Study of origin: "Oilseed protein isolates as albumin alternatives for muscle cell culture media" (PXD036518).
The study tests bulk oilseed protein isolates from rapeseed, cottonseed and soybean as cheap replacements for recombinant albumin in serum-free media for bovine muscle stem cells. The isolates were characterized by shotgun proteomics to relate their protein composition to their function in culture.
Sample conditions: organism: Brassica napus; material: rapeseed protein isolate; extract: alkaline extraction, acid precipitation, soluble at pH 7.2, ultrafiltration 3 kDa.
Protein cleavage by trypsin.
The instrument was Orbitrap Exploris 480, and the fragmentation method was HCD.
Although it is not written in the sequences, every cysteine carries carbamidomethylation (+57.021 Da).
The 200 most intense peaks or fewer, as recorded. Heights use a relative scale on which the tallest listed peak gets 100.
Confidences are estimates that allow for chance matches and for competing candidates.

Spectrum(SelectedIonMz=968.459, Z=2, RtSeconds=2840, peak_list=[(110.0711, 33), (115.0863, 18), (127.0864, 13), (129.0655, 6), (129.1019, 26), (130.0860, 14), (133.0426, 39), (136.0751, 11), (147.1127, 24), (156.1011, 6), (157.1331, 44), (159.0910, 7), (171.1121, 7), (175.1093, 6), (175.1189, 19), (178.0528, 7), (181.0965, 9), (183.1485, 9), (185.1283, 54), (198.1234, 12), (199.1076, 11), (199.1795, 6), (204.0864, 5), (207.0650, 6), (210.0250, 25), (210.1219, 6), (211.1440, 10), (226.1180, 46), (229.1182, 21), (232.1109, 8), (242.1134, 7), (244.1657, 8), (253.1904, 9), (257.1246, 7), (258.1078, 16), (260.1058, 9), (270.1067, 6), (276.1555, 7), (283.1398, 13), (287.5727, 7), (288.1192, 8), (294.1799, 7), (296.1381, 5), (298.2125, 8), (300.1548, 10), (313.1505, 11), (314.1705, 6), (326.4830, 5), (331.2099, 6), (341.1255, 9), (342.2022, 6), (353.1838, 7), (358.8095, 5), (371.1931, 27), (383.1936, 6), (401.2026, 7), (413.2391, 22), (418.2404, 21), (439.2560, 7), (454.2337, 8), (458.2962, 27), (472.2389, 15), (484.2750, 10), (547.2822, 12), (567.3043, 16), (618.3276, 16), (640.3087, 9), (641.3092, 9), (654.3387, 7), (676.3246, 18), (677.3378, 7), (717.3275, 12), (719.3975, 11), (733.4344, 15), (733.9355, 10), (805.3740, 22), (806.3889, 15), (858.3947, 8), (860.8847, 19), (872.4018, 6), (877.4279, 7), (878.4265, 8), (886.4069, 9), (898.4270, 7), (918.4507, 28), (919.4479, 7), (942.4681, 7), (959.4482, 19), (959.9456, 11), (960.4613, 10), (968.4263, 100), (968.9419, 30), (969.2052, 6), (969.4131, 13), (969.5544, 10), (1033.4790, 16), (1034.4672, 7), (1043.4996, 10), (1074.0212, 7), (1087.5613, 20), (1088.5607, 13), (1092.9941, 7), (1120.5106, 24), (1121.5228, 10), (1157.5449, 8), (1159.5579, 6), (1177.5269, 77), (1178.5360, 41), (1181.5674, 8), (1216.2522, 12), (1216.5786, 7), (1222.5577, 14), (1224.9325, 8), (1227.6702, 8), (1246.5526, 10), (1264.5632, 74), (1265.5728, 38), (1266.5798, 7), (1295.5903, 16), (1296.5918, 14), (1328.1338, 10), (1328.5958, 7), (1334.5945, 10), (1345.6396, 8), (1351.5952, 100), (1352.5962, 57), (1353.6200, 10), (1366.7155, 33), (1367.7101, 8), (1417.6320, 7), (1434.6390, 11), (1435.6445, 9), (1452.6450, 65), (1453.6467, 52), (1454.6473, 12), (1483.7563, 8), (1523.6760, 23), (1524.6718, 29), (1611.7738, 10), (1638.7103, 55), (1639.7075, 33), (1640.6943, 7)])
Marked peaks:
y1: 175.12
y3: 331.21
y4: 418.24
y5: 547.28
y6: 676.32
y7: 805.37
y8: 918.45
y9: 1033.48
y10: 1120.51
y11: 1177.53
y12: 1264.56
y13: 1351.60
y14: 1452.65
y15: 1523.68
y16: 1638.71
b2: 185.13
b3: 298.21
b4: 413.24
b5: 484.28
y12-H2O: 1246.55
y14-H2O: 1434.64
b7-H2O: 654.34
a2: 157.13
precursor-H2O^2: 959.45
internal-ID: 229.12
internal-DAT-H2O: 270.11
internal-DAT: 288.12
internal-IDA: 300.15
internal-LID: 342.20
internal-IDAT: 401.20
y8+i: 919.45
precursor-H2O^2+i: 959.95
y10+i: 1121.52
y11+i: 1178.54
y12+i: 1265.57
y12+2i: 1266.58
y13+i: 1352.60
y14-H2O+i: 1435.64
y14+i: 1453.65
y14+2i: 1454.65
y15+i: 1524.67
y16+i: 1639.71
Best hit: ALIDATSSGSDLEEESGVR (99%)
Mods: none | Calculated mass: 1934.9069 Da | Bond coverage: 16 of 18 | Stretches of unproven order: A1-L2, G17-V18